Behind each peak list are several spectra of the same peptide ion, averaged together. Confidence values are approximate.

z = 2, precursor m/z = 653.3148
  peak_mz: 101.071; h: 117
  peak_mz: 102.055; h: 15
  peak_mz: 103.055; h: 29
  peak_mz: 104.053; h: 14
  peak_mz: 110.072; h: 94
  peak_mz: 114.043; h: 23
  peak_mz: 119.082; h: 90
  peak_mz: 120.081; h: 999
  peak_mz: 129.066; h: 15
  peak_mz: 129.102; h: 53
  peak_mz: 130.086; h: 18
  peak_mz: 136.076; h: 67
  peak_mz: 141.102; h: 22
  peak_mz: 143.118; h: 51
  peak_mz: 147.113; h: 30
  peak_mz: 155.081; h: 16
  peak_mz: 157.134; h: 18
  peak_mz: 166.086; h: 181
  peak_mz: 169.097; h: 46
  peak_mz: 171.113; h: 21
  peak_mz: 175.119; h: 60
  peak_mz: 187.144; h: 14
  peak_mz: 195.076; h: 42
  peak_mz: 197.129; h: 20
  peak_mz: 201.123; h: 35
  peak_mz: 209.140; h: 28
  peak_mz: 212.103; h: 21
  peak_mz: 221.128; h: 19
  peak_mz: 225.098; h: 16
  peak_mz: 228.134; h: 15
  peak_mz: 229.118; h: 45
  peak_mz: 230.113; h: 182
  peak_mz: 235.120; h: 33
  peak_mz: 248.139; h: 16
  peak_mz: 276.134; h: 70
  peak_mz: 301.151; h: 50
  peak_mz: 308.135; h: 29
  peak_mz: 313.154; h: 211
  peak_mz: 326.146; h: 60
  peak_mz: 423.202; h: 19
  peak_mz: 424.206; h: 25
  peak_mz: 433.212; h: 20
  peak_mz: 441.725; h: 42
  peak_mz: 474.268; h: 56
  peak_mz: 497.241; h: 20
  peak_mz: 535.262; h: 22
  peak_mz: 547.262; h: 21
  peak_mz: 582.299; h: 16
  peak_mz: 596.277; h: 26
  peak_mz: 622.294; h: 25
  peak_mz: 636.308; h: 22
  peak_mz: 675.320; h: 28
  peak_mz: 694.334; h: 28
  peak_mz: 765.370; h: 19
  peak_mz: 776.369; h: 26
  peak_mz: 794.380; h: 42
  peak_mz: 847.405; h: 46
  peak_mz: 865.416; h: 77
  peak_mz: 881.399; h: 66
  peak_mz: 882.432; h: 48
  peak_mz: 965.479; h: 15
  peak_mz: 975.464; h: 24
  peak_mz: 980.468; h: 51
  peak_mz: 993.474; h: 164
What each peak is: 166.086 [y1], 313.154 [y2], 230.113 [b2], 301.151 [b3], 535.262 [b5], 622.294 [b6], 794.380 [b8], 865.416 [b9], 433.212 [b9²⁺], 993.474 [b10], 497.241 [b10²⁺], 423.202 [y3-H2O], 596.277 [y5-NH3], 212.103 [b2-H2O], 675.320 [b7-H2O], 776.369 [b8-H2O], 847.405 [b9-H2O], 424.206 [b9-H2O²⁺], 975.464 [b10-H2O], 965.479 [a10], 141.102 [int. AP-CO], 169.097 [int. AP], 225.098 [int. HS], 235.120 [int. PH], 248.139 [int. QF-CO], 276.134 [int. QF], 101.071 [Q immonium], 110.072 [H immonium], 120.081 [F immonium]
Sequence: TQAPHSATAQFF - 99%
PTMs: none
Formula: C59H84N16O18
Explained intensity: 69%
Protein match: Peptidyl-prolyl cis-trans isomerase B (ppiB, P23869)
Protein positions: 88-99

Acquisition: The sample originates from Escherichia coli. How were the ions fragmented? By HCD.